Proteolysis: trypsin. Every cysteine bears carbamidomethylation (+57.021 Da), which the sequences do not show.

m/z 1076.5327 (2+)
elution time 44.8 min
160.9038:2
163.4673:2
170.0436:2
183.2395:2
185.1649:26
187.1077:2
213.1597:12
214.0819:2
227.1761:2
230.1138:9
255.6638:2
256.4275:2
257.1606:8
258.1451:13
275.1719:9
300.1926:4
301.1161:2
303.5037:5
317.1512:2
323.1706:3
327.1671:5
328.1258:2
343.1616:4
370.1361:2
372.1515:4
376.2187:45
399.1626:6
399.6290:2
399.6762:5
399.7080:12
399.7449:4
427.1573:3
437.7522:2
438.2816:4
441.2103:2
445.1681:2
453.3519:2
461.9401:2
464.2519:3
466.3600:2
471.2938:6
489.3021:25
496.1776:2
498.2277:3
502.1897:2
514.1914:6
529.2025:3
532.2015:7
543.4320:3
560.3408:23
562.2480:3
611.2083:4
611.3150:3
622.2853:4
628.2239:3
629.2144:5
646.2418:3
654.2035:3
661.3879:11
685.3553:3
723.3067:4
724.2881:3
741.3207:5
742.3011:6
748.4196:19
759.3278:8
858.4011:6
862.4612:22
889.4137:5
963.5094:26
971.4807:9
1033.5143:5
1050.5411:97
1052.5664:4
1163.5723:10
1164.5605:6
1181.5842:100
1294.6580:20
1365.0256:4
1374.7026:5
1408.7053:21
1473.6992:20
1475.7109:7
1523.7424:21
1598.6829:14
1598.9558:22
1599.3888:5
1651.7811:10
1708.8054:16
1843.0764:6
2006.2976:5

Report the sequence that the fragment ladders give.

A neutral mass of 2151.051 Da follows from the precursor at m/z 1076.5327 with charge 2+.

From a start of water plus a proton (19.018), the y ions read from the C-terminal end:
y2 275.1719: +256.1541 = a gap that fits K + Q (order open)
y3 376.2187: +101.0468 = T
y4 489.3021: +113.0834 = L/I
y5 560.3408: +71.0387 = A
y6 661.3879: +101.0471 = T
y7 748.4196: +87.0317 = S
y8 862.4612: +114.0416 = N
y9 963.5094: +101.0482 = T
y10 1050.5411: +87.0317 = S
y11 1181.5842: +131.0431 = M
y12 1294.6580: +113.0738 = L/I
y13 1408.7053: +114.0473 = N
y14 1523.7424: +115.0371 = D
y? 1651.7811: +128.0387 = a gap that fits Q, or A + G (order open)
y? 1708.8054: +57.0243 = G
Beyond the last y ion, up to the whole peptide (MH+): 443.25 = a gap of unknown composition

We read the b series from the N-terminus, starting from a proton (1.007):
b2 213.1597: +212.1524 = a gap that fits L/I + V (order open)
b3 300.1926: +87.0329 = S
b? 858.4011: +558.2085 = a gap of unknown composition
b? 971.4807: +113.0796 = L/I

Given the precursor mass, the b ion at 300.1926 and the y ion at 1708.8054 break bonds that are 144.07 apart: a gap that fits G + S (order open)

Reading, N- to C-terminus: [212.1524 Da]S[144.07 Da]G[128.0387 Da]DNLMSTNSTALT[256.1541 Da] (unresolved stretches are given as masses). Each L may be isoleucine.

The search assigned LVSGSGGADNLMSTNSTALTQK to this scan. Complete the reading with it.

LV weighs 212.152, for the gap of 212.1524.
GS weighs 144.053, for the gap of 144.07.
GA weighs 128.059, for the gap of 128.0387.
QK weighs 256.154, for the gap of 256.1541.
Peptide mass: 2151.048 Da (calculated).

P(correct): 99%
Fragment matches: y_11 1181.5842 | y_10 1050.5411 | y_3 376.2187 | y_9 963.5094 | a_2 185.1649 | y_4 489.3021 | y_5 560.3408 | y_8 862.4612 | y_14 1523.7424 | y_13 1408.7053 | y_12 1294.6580 | y_7 748.4196 | y_17 1708.8054 | y_2-NH3 258.1451 | b_2 213.1597 | y_6 661.3879 | y_11-H2O 1163.5723 | y_16 1651.7811 | y_2 275.1719 | int(TQ) 230.1138 | b_11 971.4807 | y_2-H2O 257.1606 | y_11-NH3 1164.5605 | b_10 858.4011 | y_4-H2O 471.2938 | y_18-H2O(2+) 889.4137 | y_10-NH3 1033.5143 | b_3 300.1926 | int(DNL) 343.1616 | b_8-H2O 611.3150 | int(ADN) 301.1161 | int(VS) 187.1077